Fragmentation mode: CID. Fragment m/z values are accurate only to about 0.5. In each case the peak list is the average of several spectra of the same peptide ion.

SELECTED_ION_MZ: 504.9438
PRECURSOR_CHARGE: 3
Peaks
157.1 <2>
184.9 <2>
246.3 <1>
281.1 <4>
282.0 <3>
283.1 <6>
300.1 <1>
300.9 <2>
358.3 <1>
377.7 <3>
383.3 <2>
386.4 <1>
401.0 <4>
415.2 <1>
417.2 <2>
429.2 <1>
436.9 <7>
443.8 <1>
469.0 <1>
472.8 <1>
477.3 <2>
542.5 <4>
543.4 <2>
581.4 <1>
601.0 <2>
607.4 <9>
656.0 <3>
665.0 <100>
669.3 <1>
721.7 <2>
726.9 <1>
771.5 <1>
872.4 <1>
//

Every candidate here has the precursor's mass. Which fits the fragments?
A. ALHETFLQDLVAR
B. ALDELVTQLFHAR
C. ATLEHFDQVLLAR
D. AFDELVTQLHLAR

Result: B, ALDELVTQLFHAR.

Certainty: high
Annotated peaks:
y7 2+	436.9
y10 2+ +ELV	607.4
y11 2+ +D	665.0
y12 2+ +L	721.7
b5	542.5
y11-H2O 2+	656.0